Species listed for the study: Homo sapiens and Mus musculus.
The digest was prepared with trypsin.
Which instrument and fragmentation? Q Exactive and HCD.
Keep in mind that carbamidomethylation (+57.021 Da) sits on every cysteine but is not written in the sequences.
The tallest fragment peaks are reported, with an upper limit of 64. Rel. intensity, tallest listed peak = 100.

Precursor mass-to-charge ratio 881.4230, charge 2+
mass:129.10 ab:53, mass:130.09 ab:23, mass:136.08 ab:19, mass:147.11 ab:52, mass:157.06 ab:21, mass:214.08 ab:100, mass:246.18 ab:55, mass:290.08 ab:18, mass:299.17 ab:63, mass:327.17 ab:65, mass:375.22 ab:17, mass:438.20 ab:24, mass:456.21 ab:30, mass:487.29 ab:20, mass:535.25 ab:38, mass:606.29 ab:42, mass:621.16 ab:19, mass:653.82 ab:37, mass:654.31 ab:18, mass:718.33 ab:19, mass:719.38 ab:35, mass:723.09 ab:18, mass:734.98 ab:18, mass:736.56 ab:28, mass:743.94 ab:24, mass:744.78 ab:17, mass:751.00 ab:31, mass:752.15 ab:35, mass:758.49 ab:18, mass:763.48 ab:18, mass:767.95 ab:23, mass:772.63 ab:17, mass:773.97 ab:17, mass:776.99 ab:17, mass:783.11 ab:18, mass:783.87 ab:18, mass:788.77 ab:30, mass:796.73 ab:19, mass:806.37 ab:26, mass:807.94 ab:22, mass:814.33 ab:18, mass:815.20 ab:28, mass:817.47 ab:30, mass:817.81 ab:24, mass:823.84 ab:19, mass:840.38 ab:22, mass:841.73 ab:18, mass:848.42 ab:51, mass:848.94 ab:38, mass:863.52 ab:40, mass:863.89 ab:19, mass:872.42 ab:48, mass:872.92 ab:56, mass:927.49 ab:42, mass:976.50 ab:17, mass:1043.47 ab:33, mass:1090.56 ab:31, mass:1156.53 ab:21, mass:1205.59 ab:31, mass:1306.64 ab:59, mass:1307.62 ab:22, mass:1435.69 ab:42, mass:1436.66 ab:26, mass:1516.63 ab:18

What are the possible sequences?
[Formyl]-QGLETDNKELACEVK, fairly confident

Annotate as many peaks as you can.
129.10 is y1-H2O; 130.09 is y1-NH3; 147.11 is y1; 157.06 is b1; 214.08 is b2; 246.18 is y2; 290.08 is int(CE); 299.17 is a3; 327.17 is b3; 375.22 is y3; 438.20 is b4-H2O; 456.21 is b4; 535.25 is y4; 606.29 is y5; 653.82 is y11++; 718.33 is y12++; 719.38 is y6; 848.42 is y7; 872.42 is p-H2O++; 872.92 is p-NH3++; 976.50 is y8; 1043.47 is b9; 1090.56 is y9; 1205.59 is y10; 1306.64 is y11; 1435.69 is y12

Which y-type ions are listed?
y1, y2, y3, y4, y5, y6, y7, y8, y9, y10, y11 and y12.